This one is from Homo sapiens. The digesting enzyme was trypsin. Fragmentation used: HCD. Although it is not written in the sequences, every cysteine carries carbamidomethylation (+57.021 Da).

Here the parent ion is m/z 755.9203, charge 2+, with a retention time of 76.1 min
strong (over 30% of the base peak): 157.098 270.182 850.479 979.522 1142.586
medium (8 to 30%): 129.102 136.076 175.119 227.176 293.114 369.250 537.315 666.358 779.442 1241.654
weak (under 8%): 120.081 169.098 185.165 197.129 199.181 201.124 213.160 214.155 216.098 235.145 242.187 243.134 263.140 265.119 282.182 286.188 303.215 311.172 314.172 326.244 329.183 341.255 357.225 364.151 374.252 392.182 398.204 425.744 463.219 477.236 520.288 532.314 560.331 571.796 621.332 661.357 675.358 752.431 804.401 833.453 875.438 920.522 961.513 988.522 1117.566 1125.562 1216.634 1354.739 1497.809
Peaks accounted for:
- y1, 175.119
- y2, 303.215
- y3, 374.252
- y4, 537.315
- y5, 666.358
- y6, 779.442
- y7, 850.479
- y7++, 425.744
- y8, 979.522
- y9, 1142.586
- y9++, 571.796
- y10, 1241.654
- y10++, 621.332
- y11, 1354.739
- b1, 157.098
- b2, 270.182
- b3, 369.250
- b4, 532.314
- b5, 661.357
- y2-NH3, 286.188
- y3-NH3, 357.225
- y4-NH3, 520.288
- y7-NH3, 833.453
- y8-H2O, 961.513
- y9-NH3, 1125.562
- a1, 129.102
- a2, 242.187
- a3, 341.255
- int. LV-CO, 185.165
- int. LV, 213.160
- int. VY-CO, 235.145
- int. LE, 243.134
- int. VY, 263.140
- int. YE-CO, 265.119
- int. YE, 293.114
- int. EAL, 314.172
- int. YEA, 364.151
- int. VYE, 392.182
- int. VYEA, 463.219
- int. YEAL, 477.236
- imm(Y), 136.076
Proposed peptide: (carb)-LLVYEALEYAKR (confidence 0.99)
Mods: carbamylation on the N-terminus
Molecular formula: C70H111N17O20
Theoretical neutral mass: 1509.8191 Da
Explained intensity: 87%
Bond coverage: 11 of 11
Species: Homo sapiens
Neutral mass: 1509.826 Da
Order not shown by the fragments: none